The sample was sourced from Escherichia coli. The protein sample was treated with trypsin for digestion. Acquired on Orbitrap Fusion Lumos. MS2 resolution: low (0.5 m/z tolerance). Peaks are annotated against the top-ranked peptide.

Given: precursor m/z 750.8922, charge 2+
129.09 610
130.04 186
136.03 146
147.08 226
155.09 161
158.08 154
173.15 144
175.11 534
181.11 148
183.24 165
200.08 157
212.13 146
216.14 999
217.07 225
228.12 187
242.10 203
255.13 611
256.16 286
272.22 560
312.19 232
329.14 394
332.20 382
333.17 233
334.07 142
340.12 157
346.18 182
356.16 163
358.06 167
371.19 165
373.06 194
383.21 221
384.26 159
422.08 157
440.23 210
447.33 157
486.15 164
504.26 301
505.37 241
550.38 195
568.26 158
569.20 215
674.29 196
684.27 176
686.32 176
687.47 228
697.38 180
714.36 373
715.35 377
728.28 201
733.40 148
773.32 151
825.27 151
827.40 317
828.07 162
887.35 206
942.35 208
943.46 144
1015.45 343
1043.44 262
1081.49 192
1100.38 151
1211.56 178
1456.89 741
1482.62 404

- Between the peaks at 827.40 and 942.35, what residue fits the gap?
  The gap comes to 114.95. The residue that fits is aspartate (D), residue mass 115.03.

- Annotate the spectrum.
  * 175.11 = y1 +R
* 272.22 = y2 +P
* 373.06 = y3 +T
* 486.15 = y4 +L
* 728.28 = y6 +NQ
* 827.40 = y7 +V
* 942.35 = y8 +D
* 715.35 = y12^2
* 173.15 = b2 +AT
* 674.29 = b6
* 773.32 = b7 +V
* 887.35 = b8 +N
* 1015.45 = b9 +Q
* 158.08 = y1-17
* 255.13 = y2-17
* 1081.49 = y9-17
* 155.09 = b2-18
* 1211.56 = b11-18
* 943.46 = y8 M+1

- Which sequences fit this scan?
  {"ATTERDVNQLTPR": 0.99}

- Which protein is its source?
  Nitrate/nitrite response regulator protein NarL (narL, P0AF30), residues 147 to 159.

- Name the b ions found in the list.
  b2, b6, b7, b8 and b9.

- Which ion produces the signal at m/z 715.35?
  Peak m/z 715.35 -> y12^2: the last 12 residues (TTERDVNQLTPR), charge 2+.

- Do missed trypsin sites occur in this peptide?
  It contains 1, located after R5.